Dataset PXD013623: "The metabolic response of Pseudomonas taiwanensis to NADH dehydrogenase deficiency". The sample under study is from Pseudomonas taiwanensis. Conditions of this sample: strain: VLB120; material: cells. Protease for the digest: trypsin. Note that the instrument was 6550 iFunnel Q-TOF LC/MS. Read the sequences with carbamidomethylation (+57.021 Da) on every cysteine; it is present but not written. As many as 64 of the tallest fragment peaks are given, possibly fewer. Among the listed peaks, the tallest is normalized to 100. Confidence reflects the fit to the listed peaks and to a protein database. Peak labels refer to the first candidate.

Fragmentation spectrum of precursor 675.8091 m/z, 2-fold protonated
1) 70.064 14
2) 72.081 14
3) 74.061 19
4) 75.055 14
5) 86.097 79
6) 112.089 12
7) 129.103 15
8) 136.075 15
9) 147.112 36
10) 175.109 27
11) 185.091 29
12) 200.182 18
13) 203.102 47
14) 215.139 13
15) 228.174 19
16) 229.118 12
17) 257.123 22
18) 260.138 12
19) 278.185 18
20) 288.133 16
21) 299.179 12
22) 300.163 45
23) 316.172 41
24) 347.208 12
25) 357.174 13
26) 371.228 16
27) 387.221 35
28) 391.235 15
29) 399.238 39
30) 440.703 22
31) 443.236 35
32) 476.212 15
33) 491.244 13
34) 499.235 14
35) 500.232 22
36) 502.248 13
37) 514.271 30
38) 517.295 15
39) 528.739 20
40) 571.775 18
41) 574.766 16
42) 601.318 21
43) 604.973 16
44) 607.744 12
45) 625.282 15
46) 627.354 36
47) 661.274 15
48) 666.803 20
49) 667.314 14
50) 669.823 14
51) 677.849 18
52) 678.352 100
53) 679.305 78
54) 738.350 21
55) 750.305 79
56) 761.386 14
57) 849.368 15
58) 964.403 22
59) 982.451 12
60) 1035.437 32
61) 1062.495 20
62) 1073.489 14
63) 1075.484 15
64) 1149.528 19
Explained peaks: 72.08 [immonium V], 74.06 [a1], 86.10 [immonium L/I], 129.10 [y1-H2O], 147.11 [y1], 175.11 [a2], 185.09 [b2-H2O], 203.10 [b2], 357.17 [internal-ADVA], 387.22 [b4], 502.25 [b5], 574.77 [y11++], 601.32 [b6], 625.28 [y12++], 666.80 [prec-H2O++], 750.31 [y7], 849.37 [y8], 964.40 [y9], 1035.44 [y10]
Top candidate: TTLADVAGCDEAK (confidence 99%)
Molecular formula: C54H91N15O23S; Precursor error: -7.1 ppm; Explained intensity: 36%; Bond coverage: 7 of 12; From protein: ATP-dependent zinc metalloprotease FtsH (ftsH, A0ABR6V3F4); Position in protein: 151-163; Taxon: Pseudomonas taiwanensis; Neutral mass: 1349.604 Da; Order not shown by the fragments: A7-A12